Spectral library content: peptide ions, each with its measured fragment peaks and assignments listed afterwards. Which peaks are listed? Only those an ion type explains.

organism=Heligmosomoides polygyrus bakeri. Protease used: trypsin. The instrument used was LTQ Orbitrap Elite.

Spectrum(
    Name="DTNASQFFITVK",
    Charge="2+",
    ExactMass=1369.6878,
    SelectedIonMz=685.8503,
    peak_list=[(130.084,8,"y(1)-17"),(147.112,29,"y(1)"),(158.092,19,"NA-28 internal"),(186.087,19,"NA internal"),(189.087,50,"a(2)"),(199.072,29,"b(2)-18"),(217.082,38,"b(2)"),(246.181,17,"y(2)"),(313.115,41,"b(3)-18"),(331.125,52,"b(3)"),(347.229,64,"y(3)"),(384.150,8,"b(4)-18"),(402.163,33,"b(4)"),(460.314,26,"y(4)"),(489.199,7,"b(5)"),(510.236,7,"SQFF internal"),(607.383,30,"y(5)"),(754.452,45,"y(6)"),(865.490,11,"y(7)-17"),(882.511,34,"y(7)"),(969.542,100,"y(8)"),(1040.581,40,"y(9)"),(1137.598,8,"y(10)-17"),(1154.622,26,"y(10)")]
)
Confidence: 99%

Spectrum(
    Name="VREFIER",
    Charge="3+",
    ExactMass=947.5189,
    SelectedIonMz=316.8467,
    peak_list=[(102.054,3,"immonium E"),(112.086,2,"immonium R-17"),(120.080,26,"b(2)-17^2+"),(158.093,2,"y(1)-17"),(175.119,26,"y(1)"),(193.113,2,"b(3)^2+"),(239.150,12,"b(2)-17"),(256.177,9,"b(2)"),(286.150,19,"y(2)-18"),(304.161,100,"y(2)"),(357.225,11,"a(3)"),(368.193,1,"b(3)-17"),(385.220,32,"b(3)"),(416.227,11,"y(6)-18^2+"),(417.246,36,"y(3)"),(425.233,37,"y(6)^2+"),(504.294,25,"a(4)"),(514.278,6,"b(4)-18"),(532.289,50,"b(4)"),(564.315,3,"y(4)"),(675.348,2,"y(5)-18")]
)
Confidence: 99%